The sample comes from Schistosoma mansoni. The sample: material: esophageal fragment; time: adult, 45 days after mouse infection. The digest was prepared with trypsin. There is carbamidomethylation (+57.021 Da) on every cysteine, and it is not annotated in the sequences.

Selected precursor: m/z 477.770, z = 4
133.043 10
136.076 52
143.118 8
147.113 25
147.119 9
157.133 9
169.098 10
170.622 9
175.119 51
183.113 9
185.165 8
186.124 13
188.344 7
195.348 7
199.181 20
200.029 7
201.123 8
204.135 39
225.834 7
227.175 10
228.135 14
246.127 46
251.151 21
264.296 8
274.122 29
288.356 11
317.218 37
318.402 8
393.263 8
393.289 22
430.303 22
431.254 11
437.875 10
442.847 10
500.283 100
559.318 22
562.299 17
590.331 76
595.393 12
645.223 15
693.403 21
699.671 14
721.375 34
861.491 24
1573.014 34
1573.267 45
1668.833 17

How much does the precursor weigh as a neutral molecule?
Mass (neutral) 1907.051 Da, computed as (m/z − 1.00728) × 4.

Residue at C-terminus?
That is lysine (K).

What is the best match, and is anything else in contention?
KLHISNPALNVMCILGK
How sure: confident
Alternative assignments: none

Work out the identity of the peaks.
133.04	imm. C(cam)
147.11	y1
186.12	y2-18
204.14	y2
317.22	y3
430.30	y4
431.25	b8^2
590.33	y5
693.40	b6
721.38	y6
861.49	b8

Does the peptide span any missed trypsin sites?
1, on the C-terminal side of K1.

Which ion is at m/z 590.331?
m/z 590.331 corresponds to y5, i.e. the last 5 residues (CILGK), charge 1+.

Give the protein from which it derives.
TROVE domain-containing protein (A0A5K4F375), residues 226 to 242 (shared; other genes: 2).